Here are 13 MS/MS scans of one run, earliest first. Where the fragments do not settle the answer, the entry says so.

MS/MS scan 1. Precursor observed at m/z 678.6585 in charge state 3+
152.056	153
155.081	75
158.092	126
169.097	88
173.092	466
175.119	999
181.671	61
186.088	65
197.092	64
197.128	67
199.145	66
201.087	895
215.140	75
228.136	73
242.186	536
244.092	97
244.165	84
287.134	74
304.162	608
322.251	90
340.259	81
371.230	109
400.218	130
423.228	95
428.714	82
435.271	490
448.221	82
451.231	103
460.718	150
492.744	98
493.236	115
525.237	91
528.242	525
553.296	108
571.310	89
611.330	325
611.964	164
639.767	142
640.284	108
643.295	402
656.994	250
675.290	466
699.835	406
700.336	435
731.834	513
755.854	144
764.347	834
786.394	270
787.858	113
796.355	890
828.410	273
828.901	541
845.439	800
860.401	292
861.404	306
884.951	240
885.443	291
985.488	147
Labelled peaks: -
Proposed peptides: none found

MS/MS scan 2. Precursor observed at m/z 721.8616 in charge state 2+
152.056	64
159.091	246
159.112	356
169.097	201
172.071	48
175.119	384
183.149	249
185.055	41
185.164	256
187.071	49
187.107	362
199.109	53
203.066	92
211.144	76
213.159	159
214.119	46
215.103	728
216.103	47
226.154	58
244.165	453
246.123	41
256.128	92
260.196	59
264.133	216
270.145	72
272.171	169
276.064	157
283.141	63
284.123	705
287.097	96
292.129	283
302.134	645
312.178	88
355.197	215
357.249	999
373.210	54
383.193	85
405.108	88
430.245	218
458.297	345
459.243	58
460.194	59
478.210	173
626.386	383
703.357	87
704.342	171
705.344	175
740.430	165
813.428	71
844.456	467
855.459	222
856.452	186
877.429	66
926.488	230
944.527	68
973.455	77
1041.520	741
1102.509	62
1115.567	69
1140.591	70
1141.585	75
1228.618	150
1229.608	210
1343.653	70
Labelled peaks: -
Proposed peptides: unassigned

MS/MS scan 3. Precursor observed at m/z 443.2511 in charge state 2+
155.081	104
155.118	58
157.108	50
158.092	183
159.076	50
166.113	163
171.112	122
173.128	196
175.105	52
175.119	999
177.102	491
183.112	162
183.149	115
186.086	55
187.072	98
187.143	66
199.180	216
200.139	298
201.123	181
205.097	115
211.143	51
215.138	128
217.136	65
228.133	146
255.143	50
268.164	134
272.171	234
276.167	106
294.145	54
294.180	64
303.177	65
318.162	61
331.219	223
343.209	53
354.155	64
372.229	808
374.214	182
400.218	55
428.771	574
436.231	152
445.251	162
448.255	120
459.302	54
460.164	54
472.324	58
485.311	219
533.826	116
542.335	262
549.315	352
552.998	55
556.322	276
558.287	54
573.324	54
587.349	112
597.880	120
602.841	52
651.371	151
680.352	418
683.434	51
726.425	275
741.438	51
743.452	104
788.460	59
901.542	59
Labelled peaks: -
Proposed peptides: unknown

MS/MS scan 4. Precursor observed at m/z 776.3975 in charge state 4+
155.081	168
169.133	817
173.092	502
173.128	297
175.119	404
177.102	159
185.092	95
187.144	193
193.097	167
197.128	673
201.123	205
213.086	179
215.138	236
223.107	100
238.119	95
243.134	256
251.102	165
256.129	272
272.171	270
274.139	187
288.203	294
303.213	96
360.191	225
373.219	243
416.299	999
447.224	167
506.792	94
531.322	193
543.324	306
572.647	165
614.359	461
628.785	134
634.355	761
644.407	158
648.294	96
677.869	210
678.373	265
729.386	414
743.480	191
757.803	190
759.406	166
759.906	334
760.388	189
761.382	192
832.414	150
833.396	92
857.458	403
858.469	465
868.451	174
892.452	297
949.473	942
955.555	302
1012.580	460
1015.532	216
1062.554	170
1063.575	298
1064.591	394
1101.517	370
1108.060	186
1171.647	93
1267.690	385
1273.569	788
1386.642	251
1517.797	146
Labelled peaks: -
Proposed peptides: no peptide assigned

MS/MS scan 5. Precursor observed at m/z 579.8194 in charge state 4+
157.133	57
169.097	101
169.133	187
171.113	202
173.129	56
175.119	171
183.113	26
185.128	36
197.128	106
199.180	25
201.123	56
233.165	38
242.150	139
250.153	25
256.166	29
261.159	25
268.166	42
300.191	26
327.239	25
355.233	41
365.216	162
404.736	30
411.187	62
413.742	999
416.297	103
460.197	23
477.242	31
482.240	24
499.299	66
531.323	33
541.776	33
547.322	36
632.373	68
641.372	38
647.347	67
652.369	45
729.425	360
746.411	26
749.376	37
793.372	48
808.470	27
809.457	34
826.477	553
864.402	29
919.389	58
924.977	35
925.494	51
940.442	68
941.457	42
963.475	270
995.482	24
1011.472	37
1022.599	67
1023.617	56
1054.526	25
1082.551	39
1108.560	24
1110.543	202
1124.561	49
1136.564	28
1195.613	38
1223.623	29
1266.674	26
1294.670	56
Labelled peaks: -
Proposed peptides: none found

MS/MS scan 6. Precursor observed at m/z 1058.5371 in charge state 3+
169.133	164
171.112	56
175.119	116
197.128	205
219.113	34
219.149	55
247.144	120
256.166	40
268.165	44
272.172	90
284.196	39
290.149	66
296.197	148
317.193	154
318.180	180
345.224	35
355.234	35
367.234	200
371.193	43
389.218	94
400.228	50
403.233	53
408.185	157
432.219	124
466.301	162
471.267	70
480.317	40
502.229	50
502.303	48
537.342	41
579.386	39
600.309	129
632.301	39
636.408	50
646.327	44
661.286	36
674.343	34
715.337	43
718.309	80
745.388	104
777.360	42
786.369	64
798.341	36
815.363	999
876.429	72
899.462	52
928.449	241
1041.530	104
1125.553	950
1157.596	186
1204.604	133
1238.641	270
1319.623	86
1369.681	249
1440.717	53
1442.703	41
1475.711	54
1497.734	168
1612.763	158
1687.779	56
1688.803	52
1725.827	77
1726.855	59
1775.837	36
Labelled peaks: -
Proposed peptides: none found
Some peaks fit a peptide that may have been co-isolated: VFAALDGAMLPEIADEAGAPR/2 at m/z 1057.53, with 175.119 (y(1)), 247.144 (b(2)), 272.172 (y(2)), 318.180 (b(3)), 389.218 (b(4)), 400.228 (y(4)), 471.267 (y(5)), 502.303 (b(5)), 600.309 (y(6)), 715.337 (y(7)), 745.388 (b(8)), 786.369 (y(8)), 876.429 (b(9)), 899.462 (y(9)), 1125.553 (y(11)), 1238.641 (y(12)), 1369.681 (y(13)), 1440.717 (y(14)), 1497.734 (y(15)), 1612.763 (y(16))

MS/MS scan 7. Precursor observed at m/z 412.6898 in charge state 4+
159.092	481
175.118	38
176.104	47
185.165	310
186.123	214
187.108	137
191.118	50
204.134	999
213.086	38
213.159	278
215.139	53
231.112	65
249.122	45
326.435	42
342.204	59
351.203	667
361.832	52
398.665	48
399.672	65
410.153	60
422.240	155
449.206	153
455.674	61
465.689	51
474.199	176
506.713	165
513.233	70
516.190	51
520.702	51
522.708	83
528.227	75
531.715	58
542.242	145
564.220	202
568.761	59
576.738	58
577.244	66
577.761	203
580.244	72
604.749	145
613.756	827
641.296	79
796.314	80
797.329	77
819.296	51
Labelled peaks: -
Proposed peptides: unidentified

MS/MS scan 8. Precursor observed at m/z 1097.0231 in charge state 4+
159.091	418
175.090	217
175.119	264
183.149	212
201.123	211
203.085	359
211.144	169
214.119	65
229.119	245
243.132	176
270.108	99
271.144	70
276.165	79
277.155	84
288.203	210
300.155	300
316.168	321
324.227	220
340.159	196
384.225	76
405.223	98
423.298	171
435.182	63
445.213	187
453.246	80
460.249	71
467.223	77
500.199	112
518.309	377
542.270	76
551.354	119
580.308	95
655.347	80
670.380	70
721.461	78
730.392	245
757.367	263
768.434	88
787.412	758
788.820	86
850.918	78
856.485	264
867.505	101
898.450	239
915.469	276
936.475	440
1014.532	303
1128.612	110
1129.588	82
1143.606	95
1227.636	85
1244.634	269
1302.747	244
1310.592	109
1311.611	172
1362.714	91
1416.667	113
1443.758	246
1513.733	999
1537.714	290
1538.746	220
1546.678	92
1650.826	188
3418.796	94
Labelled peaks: -
Proposed peptides: unknown

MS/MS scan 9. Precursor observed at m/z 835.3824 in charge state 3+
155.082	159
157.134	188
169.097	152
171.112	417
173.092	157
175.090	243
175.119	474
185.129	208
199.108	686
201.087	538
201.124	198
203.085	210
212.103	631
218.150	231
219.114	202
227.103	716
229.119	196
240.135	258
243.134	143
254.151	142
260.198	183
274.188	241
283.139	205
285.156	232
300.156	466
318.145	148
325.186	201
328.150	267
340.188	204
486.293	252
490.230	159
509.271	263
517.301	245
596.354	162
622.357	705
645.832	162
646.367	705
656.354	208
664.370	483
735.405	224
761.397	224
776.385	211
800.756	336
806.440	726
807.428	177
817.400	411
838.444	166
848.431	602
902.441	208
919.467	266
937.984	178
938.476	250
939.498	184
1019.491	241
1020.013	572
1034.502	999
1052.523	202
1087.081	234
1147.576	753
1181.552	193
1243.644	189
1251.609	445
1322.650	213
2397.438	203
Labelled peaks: -
Proposed peptides: unassigned
Some peaks fit a peptide that may have been co-isolated: AMTDFASASAEVAAENMAAFAEVAK/3 at m/z 835.05, with 203.085 (b(2)), 218.150 (y(2)), 517.301 (y(5)), 664.370 (y(6)), 735.405 (y(7)), 806.440 (y(8)), 1251.609 (y(12))

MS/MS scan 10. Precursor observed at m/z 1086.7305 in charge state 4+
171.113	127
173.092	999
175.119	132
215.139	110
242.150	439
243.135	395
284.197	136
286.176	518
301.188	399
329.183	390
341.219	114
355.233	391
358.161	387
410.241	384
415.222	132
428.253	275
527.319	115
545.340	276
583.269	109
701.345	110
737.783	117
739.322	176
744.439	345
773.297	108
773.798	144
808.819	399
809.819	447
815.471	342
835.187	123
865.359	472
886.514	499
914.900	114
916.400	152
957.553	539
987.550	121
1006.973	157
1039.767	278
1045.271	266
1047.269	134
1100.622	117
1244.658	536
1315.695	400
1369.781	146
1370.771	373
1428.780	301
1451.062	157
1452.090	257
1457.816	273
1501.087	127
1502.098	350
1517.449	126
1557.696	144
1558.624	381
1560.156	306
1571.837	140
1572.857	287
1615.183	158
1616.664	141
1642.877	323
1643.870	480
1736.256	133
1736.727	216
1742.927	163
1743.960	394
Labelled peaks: -
Proposed peptides: unknown

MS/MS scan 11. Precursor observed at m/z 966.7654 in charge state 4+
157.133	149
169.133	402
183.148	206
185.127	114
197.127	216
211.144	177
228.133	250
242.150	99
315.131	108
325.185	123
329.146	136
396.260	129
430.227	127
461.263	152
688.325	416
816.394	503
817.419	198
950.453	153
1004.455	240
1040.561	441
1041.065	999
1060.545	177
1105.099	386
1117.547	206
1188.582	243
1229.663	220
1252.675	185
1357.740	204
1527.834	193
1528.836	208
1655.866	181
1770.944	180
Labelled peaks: -
Proposed peptides: not identified

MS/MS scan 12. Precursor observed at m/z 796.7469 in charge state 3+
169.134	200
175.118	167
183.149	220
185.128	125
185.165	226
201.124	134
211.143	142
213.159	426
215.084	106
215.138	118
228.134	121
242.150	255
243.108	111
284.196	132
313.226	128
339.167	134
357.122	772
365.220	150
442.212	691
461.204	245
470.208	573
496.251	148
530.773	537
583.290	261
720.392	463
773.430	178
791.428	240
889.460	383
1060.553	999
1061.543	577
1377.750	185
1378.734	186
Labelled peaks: -
Proposed peptides: unknown

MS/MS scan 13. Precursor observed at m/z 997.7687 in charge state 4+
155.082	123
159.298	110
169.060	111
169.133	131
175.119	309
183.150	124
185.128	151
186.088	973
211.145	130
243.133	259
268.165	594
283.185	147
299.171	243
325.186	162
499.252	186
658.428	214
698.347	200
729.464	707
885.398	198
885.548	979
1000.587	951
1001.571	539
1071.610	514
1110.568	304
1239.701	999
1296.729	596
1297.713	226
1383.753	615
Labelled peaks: -
Proposed peptides: unassigned

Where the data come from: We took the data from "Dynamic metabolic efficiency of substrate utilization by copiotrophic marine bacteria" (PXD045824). Species listed for the study: Alteromonas macleodii and Ruegeria pomeroyi DSS-3. Sample conditions: strain: DSS-3; material: cells; medium: acetate. Enzyme used for proteolysis: trypsin. Measurements were performed with Orbitrap Fusion as the instrument.